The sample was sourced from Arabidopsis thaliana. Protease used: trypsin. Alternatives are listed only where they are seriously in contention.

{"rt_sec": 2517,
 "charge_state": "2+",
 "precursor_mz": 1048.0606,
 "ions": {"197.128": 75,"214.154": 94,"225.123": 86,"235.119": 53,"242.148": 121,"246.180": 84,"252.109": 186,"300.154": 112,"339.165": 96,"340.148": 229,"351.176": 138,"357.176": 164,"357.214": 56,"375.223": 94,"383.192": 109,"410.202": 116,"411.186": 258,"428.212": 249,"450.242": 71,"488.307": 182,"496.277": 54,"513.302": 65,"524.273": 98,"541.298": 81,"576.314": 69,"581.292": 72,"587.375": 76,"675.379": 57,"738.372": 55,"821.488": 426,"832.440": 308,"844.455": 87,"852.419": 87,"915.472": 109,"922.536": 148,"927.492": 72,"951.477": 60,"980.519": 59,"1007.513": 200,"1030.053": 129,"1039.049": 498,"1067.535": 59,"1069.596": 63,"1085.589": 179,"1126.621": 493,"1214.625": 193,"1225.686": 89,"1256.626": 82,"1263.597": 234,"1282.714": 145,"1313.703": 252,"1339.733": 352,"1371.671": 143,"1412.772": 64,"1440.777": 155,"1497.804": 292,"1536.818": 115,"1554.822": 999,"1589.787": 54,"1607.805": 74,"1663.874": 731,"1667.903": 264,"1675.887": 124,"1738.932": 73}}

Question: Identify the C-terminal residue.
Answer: K, lysine.

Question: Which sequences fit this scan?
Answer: QLDALGGTGGVGFTPHVIEVK - confident, 99%

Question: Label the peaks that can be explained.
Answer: a_2 (214.154), b_2-17 (225.123), internal-PH (235.119), b_2 (242.148), y_2 (246.180), internal-LDA (300.154), b_3-18 (339.165), b_3-17 (340.148), b_3 (357.176), y_3-18 (357.214), y_3 (375.223), b_4-18 (410.202), b_4-17 (411.186), b_4 (428.212), y_4 (488.307), a_5 (513.302), b_5-17 (524.273), b_5 (541.298), internal-PHVIE (576.314), b_6-17 (581.292), y_5 (587.375), internal-PHVIEV (675.379), b_8-18 (738.372), y_7 (821.488), b_10-18 (852.419), y_8 (922.536), y_19^2+ (927.492), b_11-18 (951.477), parent-18^2+ (1039.049), y_9 (1069.596), y_10 (1126.621), y_11 (1225.686), b_14-18 (1256.626), y_12 (1282.714), y_13 (1339.733), b_15 (1371.671), y_14 (1440.777), y_15 (1497.804), y_16-18 (1536.818), y_16 (1554.822), b_17-18 (1589.787), b_17 (1607.805), y_17 (1667.903), y_18 (1738.932)

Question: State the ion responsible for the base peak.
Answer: m/z 1554.822 corresponds to y_16, i.e. the last 16 residues (GGTGGVGFTPHVIEVK), charge 1+.

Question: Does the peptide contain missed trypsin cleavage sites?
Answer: None were missed.

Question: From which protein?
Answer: AT-hook motif nuclear-localized protein 13 (AHL13, Q940I0), residues 209 to 229; it is shared, with other genes numbering 2.